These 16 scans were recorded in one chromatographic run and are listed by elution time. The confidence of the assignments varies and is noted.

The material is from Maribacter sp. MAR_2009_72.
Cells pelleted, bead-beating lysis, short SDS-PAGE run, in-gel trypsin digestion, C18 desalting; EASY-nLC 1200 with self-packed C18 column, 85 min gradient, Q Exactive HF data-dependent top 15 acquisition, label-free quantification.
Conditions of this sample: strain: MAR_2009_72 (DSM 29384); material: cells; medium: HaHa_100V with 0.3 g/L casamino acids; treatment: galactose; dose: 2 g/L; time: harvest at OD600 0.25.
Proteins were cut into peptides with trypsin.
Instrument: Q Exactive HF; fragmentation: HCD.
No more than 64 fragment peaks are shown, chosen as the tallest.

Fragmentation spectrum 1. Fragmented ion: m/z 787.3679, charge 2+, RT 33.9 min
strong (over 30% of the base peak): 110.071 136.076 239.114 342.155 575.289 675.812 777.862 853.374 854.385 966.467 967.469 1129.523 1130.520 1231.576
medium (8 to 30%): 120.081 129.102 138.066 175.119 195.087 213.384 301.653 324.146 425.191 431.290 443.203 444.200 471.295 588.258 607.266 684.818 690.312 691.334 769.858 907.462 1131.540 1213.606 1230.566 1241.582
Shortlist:
  FGHTYLYDGGTGQR via the M+2 peak [firm]
PTMs: none
Chemical formula: C70H98N20O22
Fragment assignments:
y10 13C	1130.52
imm. H	110.07
y11 13C	1231.58
y6	575.29
y9 13C	967.47
y8 13C	854.39
y12-NH3++	675.81
precursor-NH3++	777.86
b3	342.16
y8	853.37
internal HT	239.11
y10	1129.52
y9	966.47
imm. Y	136.08
y1	175.12
b4	443.20
y7	690.31
internal GH	195.09
y11	1230.57
y11-NH3++	607.27
b3-H2O	324.15
b5-H2O	588.26
b4-H2O	425.19
imm. F	120.08

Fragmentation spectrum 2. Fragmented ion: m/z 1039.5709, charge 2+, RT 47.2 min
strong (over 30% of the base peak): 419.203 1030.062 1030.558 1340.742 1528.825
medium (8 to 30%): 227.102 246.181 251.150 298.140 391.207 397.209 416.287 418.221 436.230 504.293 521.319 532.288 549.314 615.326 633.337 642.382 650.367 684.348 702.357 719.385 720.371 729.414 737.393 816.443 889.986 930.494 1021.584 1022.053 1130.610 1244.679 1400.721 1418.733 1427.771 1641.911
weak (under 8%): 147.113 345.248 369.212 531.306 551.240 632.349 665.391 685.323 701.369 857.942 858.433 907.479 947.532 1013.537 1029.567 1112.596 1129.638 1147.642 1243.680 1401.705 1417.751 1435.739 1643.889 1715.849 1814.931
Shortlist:
  QGIHLTSPITVNSSPEAVVK via the M+1 peak [firm]
PTMs: none
Chemical formula: C91H153N25O30
Fragment assignments:
precursor-NH3++	1030.56
y13	1340.74
precursor-H2O++	1030.06
y15	1528.83
b4-NH3	419.20
y6	642.38
y14	1427.77
y9	930.49
y11	1130.61
b5-NH3	532.29
internal PEA	298.14
y2	246.18
b5	549.31
b7-NH3	720.37
b6-NH3	633.34
y16	1641.91
b7	737.39
y17++	889.99
b4	436.23
b14-NH3	1418.73
internal IH	251.15
y4	416.29
a5	521.32
b7-H2O	719.39
b6	650.37
b4-H2O	418.22
internal PEAV	397.21
internal PE	227.10
y8	816.44
y7	729.41
b12-NH3	1244.68
y3	345.25
b17-H2O++	857.94
b6-H2O	632.35
y1	147.11
y10	1029.57
b14	1435.74
b5-H2O	531.31
b14-H2O	1417.75
b11	1147.64
b17-NH3++	858.43
b18-NH3	1814.93
y11-H2O	1112.60
b18-H2O++	907.48
b17-NH3	1715.85
b9	947.53
y12	1243.68
b11-H2O	1129.64

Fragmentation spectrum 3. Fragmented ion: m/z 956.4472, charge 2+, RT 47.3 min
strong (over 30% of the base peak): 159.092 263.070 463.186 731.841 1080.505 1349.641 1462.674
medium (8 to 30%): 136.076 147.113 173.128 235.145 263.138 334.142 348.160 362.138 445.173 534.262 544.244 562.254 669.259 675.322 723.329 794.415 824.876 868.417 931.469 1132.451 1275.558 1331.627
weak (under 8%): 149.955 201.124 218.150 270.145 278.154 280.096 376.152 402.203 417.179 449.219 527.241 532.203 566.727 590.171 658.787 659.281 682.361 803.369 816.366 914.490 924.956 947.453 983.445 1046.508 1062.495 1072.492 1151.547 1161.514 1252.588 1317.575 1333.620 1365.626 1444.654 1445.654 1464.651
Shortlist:
  VYWPGFDDHPNHDIAK via the M+1 peak [firm]
PTMs: none
Chemical formula: C89H119N23O25
Fragment assignments:
imm. W	159.09
y13++	731.84
y13	1462.67
y7	794.42
a2	235.15
b2	263.14
y14++	824.88
y13-NH3++	723.33
y1	147.11
y8	931.47
internal PGFDDH	669.26
imm. Y	136.08
y13-NH3	1445.65
internal PGFDD	532.20
internal PGFD	417.18
y2	218.15
y2-NH3	201.12
y9	1046.51
y12	1365.63
y10	1161.51
y14-NH3++	816.37
b3	449.22
y13-H2O	1444.65

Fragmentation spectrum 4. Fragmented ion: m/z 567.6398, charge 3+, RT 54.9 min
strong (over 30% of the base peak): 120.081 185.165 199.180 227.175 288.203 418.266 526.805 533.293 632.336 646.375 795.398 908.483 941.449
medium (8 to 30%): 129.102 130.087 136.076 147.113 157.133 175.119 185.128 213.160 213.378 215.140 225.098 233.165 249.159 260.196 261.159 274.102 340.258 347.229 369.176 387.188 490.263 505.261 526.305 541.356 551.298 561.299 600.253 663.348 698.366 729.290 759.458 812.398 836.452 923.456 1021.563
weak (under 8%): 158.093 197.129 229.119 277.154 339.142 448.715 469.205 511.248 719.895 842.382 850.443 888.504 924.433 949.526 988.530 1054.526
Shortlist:
  VLSHNFNELIDASIK via the M+1 peak [firm]
PTMs: none
Chemical formula: C76H122N20O24
Fragment assignments:
y6	646.38
y11++	632.34
y5	533.29
imm. F	120.08
a2	185.17
b8	941.45
y4	418.27
y7	759.46
y1-H2O	129.10
precursor-H2O+++	561.30
y1	147.11
b5	551.30
b7	812.40
y2	260.20
y3	347.23
b2	213.16
y1-NH3	130.09
b6	698.37
internal DAS	274.10
internal IDAS	387.19
internal SHN	339.14
y8	888.50
b9	1054.53

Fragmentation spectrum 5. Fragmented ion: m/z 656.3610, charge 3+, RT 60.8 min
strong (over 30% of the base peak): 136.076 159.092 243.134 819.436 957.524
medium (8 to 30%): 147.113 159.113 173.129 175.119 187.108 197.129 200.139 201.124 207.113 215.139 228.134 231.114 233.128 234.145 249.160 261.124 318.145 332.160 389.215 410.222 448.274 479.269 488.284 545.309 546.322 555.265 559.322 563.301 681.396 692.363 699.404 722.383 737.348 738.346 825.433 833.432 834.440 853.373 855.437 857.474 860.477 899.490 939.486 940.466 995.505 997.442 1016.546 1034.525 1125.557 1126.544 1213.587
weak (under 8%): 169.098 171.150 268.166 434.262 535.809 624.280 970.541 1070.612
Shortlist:
  EGKGTIISFTIPYAVGNAK via the M+1 peak [good]
PTMs: none
Chemical formula: C90H144N22O27
Fragment assignments:
y8	819.44
imm. Y	136.08
y6	559.32
y1	147.11
y8++	410.22
b10-H2O	1016.55
y4	389.22
y5	488.28
y2-H2O	200.14
internal AVG	228.13
y7	722.38
y2-NH3	201.12
internal PYA	332.16
b7	699.40
b7-H2O	681.40

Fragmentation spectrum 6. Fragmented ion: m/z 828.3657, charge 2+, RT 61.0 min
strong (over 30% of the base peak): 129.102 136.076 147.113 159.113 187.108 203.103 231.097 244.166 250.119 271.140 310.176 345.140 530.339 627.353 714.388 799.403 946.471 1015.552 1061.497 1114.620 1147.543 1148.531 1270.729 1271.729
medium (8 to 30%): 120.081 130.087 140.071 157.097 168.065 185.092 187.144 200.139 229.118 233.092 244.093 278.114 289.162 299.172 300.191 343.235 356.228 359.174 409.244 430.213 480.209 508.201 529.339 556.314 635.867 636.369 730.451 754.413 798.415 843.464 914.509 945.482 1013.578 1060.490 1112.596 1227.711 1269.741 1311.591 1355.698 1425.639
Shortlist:
  TENYSDFGN[+0.9840]AFVYK [good]
PTMs: deamidation on N9
Chemical formula: C76H102N16O26
Fragment assignments:
b2	231.10
y10	1148.53
a2	203.10
b3	345.14
y2	310.18
y1-H2O	129.10
imm. Y	136.08
y8	946.47
y7	799.40
y1	147.11
y5	627.35
y9	1061.50
imm. F	120.08
y4	556.31
y3	409.24
internal GN[+0.9840]A	244.09
y11	1311.59
y12	1425.64
y1-NH3	130.09
a4	480.21
b4	508.20

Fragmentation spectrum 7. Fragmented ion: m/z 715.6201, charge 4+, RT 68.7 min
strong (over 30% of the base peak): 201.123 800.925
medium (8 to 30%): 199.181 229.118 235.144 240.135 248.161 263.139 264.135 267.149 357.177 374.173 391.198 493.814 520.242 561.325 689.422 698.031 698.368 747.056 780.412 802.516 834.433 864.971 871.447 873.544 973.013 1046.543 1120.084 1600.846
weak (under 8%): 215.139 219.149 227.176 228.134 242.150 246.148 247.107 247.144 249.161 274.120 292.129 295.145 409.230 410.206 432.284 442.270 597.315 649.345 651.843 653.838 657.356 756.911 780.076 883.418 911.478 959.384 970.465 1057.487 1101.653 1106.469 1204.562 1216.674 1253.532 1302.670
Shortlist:
  DLQYVFFSEKPSEADDLAIKEAITK via the M+2 peak [firm]
PTMs: none
Chemical formula: C130H201N29O43
Fragment assignments:
a2	201.12
y15++	800.93
b2	229.12
internal YV-CO	235.14
b3	357.18
y6	689.42
y8	873.54
y20+++	747.06
y15	1600.85
y21+++ 13C	780.41
internal YV	263.14
y2	248.16
y19+++ 13C	698.37
y18++	973.01
y20++	1120.08
internal QY-CO	264.14
y19++	1046.54
y5	561.33
y16++	864.97
y9++	493.81
y19+++	698.03
internal FF-CO	267.15
y22+++	834.43
internal QYV	391.20
b4	520.24
internal IT	215.14
internal QY	292.13
internal AIKE	442.27
internal VF-CO	219.15
internal FF	295.15
y10	1101.65
y21+++	780.08
internal VF	247.14
internal YVF	410.21
y4	432.28
y11	1216.67
internal LQ	242.15

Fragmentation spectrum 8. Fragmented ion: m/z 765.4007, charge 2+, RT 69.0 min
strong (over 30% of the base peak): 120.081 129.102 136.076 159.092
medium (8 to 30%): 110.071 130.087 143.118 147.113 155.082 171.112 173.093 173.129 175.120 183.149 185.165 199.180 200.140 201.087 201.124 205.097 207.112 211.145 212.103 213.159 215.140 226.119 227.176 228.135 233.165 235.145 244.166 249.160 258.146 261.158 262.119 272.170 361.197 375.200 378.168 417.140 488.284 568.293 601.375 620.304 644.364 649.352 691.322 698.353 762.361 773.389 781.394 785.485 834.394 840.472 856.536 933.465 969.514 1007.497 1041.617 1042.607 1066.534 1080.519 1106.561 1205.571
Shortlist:
  DDWAGQAAILLNNK via the M+1 peak [good]
PTMs: none
Chemical formula: C67H105N19O22
Fragment assignments:
imm. W	159.09
y1-H2O	129.10
y1	147.11
y10	1041.62
y3	375.20
b3	417.14
y1-NH3	130.09
y5	601.38
y4	488.28
y8	856.54
y2	261.16
y7	785.49

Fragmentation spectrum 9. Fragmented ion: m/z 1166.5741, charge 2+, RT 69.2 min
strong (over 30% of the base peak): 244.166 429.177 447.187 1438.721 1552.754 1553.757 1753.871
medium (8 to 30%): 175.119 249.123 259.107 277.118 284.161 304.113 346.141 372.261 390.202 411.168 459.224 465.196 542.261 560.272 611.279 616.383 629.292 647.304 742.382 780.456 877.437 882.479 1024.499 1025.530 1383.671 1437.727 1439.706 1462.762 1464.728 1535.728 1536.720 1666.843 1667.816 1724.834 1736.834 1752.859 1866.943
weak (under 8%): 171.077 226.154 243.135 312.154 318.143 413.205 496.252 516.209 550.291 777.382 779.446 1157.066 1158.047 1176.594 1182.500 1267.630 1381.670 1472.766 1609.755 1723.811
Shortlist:
  EFSTISINGNDLNM[+15.9949]YMIKPK via the M+1 peak [firm]
PTMs: oxidation on M14
Chemical formula: C102H163N25O33S2
Fragment assignments:
y13	1553.76
y15	1753.87
y2	244.17
b4-H2O	447.19
y14	1666.84
b3-H2O	346.14
y3	372.26
y12	1439.71
b5-H2O	560.27
b2	277.12
b6-H2O	647.30
b4	465.20
y13-NH3	1536.72
y15++	877.44
y16	1866.94
a2	249.12
b2-H2O	259.11
y15-NH3	1736.83
y5	616.38
y13-H2O	1535.73
y6	779.45
y2-H2O	226.15
y13++	777.38
precursor-H2O++	1157.07

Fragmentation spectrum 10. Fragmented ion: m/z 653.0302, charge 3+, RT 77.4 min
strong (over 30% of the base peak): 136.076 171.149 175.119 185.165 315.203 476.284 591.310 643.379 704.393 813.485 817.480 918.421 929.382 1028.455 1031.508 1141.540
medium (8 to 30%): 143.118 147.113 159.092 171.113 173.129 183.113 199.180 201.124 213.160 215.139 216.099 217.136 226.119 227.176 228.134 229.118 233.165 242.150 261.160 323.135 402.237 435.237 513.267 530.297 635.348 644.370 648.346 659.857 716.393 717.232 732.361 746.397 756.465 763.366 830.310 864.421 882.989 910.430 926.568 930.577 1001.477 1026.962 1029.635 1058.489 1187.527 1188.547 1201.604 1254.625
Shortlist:
  SKE[+14.0157]EMIGEIIGLLQSPAK [tentative]
  SKEE[+14.0157]MIGEIIGLLQSPAK [tentative]
Fragment assignments for the first candidate:
y8	813.49
b8	918.42
y6	643.38
b9	1031.51
y3	315.20
y4	402.24
y9	926.57
y2-NH3	201.12
y5	530.30
y1	147.11
y7	756.47
b6	732.36
y5-NH3	513.27
b11	1201.60

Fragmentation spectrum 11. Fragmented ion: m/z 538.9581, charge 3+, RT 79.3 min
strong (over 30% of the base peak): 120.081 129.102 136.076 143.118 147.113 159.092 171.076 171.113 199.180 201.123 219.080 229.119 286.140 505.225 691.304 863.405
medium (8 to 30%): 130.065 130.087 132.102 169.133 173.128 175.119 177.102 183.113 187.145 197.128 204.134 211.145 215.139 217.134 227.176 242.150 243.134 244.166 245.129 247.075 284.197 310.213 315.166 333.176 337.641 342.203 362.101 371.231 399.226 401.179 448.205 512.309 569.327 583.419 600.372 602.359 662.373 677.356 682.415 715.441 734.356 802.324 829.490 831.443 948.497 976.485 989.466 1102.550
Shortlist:
  AVDLLLGLQWGDEGK via the M+1 peak [firm]
PTMs: none
Chemical formula: C73H116N18O23
Fragment assignments:
a2	143.12
y6	691.30
y1-H2O	129.10
y5	505.23
imm. W	159.09
b2	171.11
y1	147.11
b3	286.14
y9	989.47
internal DLL	342.20
y2	204.13
b4	399.23
y3	333.18
y1-NH3	130.09
b5	512.31
y10	1102.55
y3-H2O	315.17
b7	682.42
internal LLG	284.20
y4	448.21
a4	371.23
y6-NH3++	337.64
y7-H2O++	401.18

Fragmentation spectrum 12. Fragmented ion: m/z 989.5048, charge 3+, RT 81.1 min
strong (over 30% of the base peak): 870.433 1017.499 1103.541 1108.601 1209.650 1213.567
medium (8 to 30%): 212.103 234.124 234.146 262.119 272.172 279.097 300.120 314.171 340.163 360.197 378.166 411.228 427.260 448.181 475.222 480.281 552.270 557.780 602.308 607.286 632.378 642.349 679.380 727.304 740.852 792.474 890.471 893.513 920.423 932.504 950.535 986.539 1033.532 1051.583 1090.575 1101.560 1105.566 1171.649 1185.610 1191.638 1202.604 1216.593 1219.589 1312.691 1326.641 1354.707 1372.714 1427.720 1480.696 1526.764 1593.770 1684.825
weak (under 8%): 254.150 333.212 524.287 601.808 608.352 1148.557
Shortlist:
  NFADLKGDELVYDLYTGTGTIAQFVSK via the M+1 peak [firm]
PTMs: none
Chemical formula: C135H205N31O44
Fragment assignments:
y11	1108.60
b10	1103.54
y12	1209.65
b11	1202.60
y9	950.54
y6	679.38
y13	1372.71
b13	1480.70
y4	480.28
a2	234.12
b2	262.12
y2	234.15
y10	1051.58
b13++	740.85
y11-H2O	1090.58
y13-H2O	1354.71
y12-H2O	1191.64
y7	792.47
y20-H2O++	1101.56
y8	893.51
b10++	552.27
internal YD	279.10
b14	1593.77
b4	448.18
internal VYD	378.17
b11++ 13C	602.31
y3	333.21
b11++	601.81

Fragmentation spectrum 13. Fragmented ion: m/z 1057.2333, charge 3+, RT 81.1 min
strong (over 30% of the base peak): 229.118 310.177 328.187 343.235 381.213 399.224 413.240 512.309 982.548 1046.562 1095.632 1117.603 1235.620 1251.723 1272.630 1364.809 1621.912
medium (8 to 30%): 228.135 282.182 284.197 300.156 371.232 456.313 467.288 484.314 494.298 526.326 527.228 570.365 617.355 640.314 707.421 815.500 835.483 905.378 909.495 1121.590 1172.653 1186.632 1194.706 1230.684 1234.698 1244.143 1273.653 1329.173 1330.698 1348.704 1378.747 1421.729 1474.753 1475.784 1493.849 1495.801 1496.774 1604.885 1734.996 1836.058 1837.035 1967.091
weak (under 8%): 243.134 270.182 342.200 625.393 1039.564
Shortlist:
  EVVAIIGDGGYQMTIQELGVIFQHNLPVK via the M+1 peak [fair]
  EVVAIIGDGGYQMTIQELGVIFQHNIPVK via the M+1 peak [speculative]
Fragment assignments for the first candidate:
b4	399.22
y11	1251.72
b5	512.31
b3	328.19
y22-NH3++	1235.62
b3-H2O	310.18
b2	229.12
y9	1095.63
y3	343.24
y8	982.55
y14	1621.91
b4-H2O	381.21
y12	1364.81
y13	1493.85
y14-NH3	1604.89
y6	707.42
y15	1735.00
internal VAI	284.20
a5	484.31
y21++	1186.63
y10	1194.71
y17	1967.09
a4	371.23
y5	570.37
internal ELG	300.16
y7	835.48
b5-H2O	494.30
internal NL	228.14
y11-NH3	1234.70
y22++	1244.14
internal EL	243.13
b6	625.39
y18-NH3++	1039.56
internal VVA	270.18

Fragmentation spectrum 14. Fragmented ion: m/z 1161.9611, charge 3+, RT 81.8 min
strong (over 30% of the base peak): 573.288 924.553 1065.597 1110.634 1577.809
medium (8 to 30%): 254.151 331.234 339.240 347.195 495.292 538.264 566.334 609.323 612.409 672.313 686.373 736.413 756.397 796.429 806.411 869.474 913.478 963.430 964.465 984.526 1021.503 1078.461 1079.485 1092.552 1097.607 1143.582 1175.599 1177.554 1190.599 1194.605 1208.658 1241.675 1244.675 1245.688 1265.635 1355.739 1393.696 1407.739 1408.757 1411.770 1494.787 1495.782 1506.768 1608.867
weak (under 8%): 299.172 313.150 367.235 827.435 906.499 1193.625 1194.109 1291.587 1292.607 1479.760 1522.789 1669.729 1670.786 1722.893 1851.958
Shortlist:
  TKVLGMEFDAPFGIAPVGLQGLMWPNTPAILAK via the M+1 peak [good]
PTMs: none
Chemical formula: C163H256N38O42S2
Fragment assignments:
y9	924.55
y21-NH3++	1065.60
y10	1110.63
b15	1577.81
y6	612.41
y11	1241.68
y13	1411.77
b10	1092.55
b14	1506.77
internal PVG	254.15
internal PVGLQ	495.29
y3	331.23
b13	1393.70
b10-NH3++	538.26
b9	1021.50
internal PNT	313.15
internal PVGL	367.24
internal GLQ	299.17

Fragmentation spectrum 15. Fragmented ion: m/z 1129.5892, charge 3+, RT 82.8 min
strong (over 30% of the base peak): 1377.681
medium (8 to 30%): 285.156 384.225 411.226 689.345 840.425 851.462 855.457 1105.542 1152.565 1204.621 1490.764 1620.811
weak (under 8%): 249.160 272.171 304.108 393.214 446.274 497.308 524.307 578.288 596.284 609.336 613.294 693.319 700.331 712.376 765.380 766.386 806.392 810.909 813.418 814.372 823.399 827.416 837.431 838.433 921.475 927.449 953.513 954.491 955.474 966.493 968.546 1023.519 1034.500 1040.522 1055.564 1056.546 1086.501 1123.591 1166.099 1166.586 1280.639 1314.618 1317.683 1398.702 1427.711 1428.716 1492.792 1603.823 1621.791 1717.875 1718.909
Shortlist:
  GINVITEGALSPSGTGNVNIIPQWDELYSAIR via the M+2 peak [fair]
  GINVITEGALSPSGTGN[+0.9840]VNIIPQWDELYSAIR via the M+1 peak [speculative]
Fragment assignments for the first candidate:
y11	1377.68
y12	1490.76
y11++	689.35
y9	1152.57
b4	384.23
b9	855.46
b3	285.16
y7	851.46
b11	1055.56
y8	966.49
y4	446.27
b10	968.55
y14	1717.88
y5	609.34
b9-NH3	838.43
y10	1280.64
b5	497.31

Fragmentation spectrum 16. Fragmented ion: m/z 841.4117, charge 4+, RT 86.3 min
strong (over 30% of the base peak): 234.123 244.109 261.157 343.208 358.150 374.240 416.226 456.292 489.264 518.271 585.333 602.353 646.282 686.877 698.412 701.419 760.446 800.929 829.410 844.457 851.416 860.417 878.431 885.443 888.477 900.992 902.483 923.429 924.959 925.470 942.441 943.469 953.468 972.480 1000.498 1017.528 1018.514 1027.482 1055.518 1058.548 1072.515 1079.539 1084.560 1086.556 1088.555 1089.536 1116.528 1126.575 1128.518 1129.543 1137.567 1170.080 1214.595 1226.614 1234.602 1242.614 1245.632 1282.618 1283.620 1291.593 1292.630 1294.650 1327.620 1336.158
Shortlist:
  WGNFWSVGGAWNIHREDFLADSNVIDNLK via the M+2 peak [tentative]
  WGNFWSVGGAWN[+0.9840]IHREDFLADSNVIDNLK via the M+1 peak [speculative]
Fragment assignments for the first candidate:
y5	602.35
y22++	1242.61
b19-NH3++	1128.52
b2	244.11
y10	1088.56
y8	902.48
y23-NH3++	1283.62
y4	489.26
y5-NH3	585.33
y9	1017.53
y9-NH3	1000.50
y3	374.24
b3	358.15
y6	701.42
y16++	943.47